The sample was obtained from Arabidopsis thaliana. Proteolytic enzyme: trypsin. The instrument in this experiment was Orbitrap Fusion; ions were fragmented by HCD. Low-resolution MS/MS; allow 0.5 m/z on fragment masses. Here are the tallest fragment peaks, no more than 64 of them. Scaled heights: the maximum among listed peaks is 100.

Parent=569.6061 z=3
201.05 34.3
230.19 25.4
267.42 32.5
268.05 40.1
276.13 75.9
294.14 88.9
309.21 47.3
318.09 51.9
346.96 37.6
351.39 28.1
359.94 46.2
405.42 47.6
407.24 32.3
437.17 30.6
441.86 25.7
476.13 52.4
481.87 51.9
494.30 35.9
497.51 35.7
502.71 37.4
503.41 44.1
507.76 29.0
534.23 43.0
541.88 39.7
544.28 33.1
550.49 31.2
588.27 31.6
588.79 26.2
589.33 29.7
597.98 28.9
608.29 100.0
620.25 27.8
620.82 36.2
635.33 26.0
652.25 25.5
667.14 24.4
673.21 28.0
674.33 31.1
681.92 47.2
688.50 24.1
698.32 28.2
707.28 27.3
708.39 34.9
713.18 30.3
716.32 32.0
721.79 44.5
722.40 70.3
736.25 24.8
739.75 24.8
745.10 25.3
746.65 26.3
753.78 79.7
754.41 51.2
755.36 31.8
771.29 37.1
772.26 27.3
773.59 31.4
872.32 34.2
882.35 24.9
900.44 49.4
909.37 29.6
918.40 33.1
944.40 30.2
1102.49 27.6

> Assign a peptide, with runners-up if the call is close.
EAPGIHETTYNSIM(ox)K
Conf.: very high

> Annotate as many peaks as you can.
294.14	y2
407.24	y3
494.30	y4
608.29	y5
771.29	y6
872.32	y7
437.17	y7 2+
1102.49	y9
620.25	y10 2+
753.78	y13 2+
201.05	b2
550.49	b10 2+
707.28	b13 2+
276.13	y2-H2O
698.32	b13-H2O 2+

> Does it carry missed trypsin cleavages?
The peptide contains none.

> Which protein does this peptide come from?
Actin-7 (ACT7, P53492), residues 272 to 286.

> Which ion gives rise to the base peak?
The peak at m/z 608.29 is y5: the last 5 residues (NSIMK), charge 1+.